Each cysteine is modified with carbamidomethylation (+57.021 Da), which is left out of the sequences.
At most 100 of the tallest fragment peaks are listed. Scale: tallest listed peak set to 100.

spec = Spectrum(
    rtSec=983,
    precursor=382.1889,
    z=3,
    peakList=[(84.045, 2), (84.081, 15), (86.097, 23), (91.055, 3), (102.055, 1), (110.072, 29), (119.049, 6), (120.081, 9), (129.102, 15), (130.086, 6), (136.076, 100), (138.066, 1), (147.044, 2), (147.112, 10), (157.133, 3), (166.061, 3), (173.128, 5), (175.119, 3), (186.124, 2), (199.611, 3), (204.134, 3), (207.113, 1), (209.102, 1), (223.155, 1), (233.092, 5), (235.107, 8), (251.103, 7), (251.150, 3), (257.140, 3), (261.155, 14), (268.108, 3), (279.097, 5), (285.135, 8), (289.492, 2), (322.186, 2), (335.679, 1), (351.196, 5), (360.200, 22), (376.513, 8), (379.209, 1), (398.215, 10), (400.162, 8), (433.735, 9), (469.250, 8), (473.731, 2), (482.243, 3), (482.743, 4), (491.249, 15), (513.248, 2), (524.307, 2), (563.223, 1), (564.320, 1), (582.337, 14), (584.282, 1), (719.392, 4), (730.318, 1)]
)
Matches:
1. YDFHLAHGGK: very strong
Calculated monoisotopic mass: 1143.5461 Da
Matched intensity: 85%
From protein: Aminomethyltransferase, mitochondrial (AMT, P48728)
Residues: 39-48
Ions assigned: immonium Y = 136.08 | immonium H = 110.07 | immonium L/I = 86.10 | y_7++ = 360.20 | y_9++ = 491.25 | immonium K-NH3 = 84.08 | y_1-H2O = 129.10 | y_3 = 261.16 | y_6 = 582.34 | y_1 = 147.11 | y_4 = 398.22 | immonium F = 120.08 | y_8++ = 433.74 | internal-DFH = 400.16 | y_5 = 469.25 | prec-NH3+++ = 376.51 | internal-FH = 285.14 | a_2 = 251.10 | y_1-NH3 = 130.09 | b_2 = 279.10 | y_7 = 719.39 | internal-HL = 251.15 | y_2 = 204.13 | y_4++ = 199.61 | y_9-H2O++ = 482.24 | internal-FH-CO = 257.14 | internal-DFHL = 513.25 | internal-HLA = 322.19 | y_8+++ = 289.49 | y_2-H2O = 186.12 | internal-HL-CO = 223.16 | internal-AH = 209.10 | b_4 = 563.22 | internal-LAHG = 379.21

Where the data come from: The sample comes from Homo sapiens. The fragmentation method was HCD.